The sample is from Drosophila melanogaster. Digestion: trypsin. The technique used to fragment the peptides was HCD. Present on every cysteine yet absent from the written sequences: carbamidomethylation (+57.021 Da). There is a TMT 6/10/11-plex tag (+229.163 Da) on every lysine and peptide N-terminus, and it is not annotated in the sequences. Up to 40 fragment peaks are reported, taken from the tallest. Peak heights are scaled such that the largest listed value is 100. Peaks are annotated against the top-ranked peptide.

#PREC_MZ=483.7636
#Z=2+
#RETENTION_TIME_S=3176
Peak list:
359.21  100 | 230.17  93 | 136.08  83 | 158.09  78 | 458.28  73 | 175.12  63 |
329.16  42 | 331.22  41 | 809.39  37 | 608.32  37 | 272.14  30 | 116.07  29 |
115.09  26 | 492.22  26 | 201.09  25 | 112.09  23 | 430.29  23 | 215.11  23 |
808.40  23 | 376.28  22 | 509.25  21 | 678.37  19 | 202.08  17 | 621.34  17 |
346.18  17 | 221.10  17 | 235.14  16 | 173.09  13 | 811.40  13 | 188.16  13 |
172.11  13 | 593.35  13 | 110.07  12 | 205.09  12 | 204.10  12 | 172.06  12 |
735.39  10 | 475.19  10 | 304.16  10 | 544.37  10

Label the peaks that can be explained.
b(1) at 359.21, tag ion at 230.17, imm. Y at 136.08, y(1)-17 at 158.09, b(2) at 458.28, y(1) at 175.12, y(4)-17 at 329.16, a(1) at 331.22, y(6) at 608.32, y(3)-17 at 272.14, y(5)-17 at 492.22, imm. R-17 at 112.09, a(2) at 430.29, y(2)-17 at 215.11, y(5) at 509.25, b(4) at 678.37, b(3) at 621.34, y(4) at 346.18, a(3) at 593.35, b(5) at 735.39

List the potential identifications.
EVYGGGR
P(correct): 99%

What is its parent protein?
RNA-binding protein Rsf1 (Rsf1, Q24491), residues 156 to 162.

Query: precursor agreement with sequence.
Using the theoretical m/z of 483.7639, one obtains an error of -0.7 ppm.

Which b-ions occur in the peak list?
b1, b2, b3, b4 and b5.